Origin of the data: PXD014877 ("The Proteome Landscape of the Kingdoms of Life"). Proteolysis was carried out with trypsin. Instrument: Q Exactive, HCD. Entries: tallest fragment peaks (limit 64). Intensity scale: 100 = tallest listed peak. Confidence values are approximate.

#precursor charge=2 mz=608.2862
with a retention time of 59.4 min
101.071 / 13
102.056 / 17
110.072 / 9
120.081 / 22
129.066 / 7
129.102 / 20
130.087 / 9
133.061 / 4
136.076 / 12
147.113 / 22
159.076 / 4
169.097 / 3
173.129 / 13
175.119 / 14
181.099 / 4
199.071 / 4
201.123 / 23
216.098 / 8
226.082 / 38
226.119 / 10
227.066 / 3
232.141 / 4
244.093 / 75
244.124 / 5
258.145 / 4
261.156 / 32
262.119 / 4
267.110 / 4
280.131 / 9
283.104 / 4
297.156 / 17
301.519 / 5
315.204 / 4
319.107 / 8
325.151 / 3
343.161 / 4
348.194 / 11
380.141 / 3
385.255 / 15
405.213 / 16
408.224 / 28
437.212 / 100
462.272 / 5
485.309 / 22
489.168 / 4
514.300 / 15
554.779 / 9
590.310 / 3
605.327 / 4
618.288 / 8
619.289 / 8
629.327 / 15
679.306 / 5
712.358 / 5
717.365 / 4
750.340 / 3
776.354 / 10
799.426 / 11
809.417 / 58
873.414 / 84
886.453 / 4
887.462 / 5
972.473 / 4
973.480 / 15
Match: ENVPM[Oxidation]DEPLR (99%)
Formula: C50H82N14O19S
Intensity explained: 54%
Bonds covered: 7 of 9
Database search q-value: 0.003
Protein's organism: Gallus gallus
Observed mass: 1214.558 Da
Explained peaks: y1 = 175.12, y3 = 385.26, y4 = 514.30, y5 = 629.33, y6 = 776.35, y7 = 873.41, y7(2+) = 437.21, y8 = 972.47, b2 = 244.09, b3 = 343.16, y6-64 = 712.36, y7-64 = 809.42, y7-64(2+) = 405.21, b2-18 = 226.08, b2-17 = 227.07, b3-18 = 325.15, a1 = 102.06, a2 = 216.10, internal-PM[Oxidation]DE = 489.17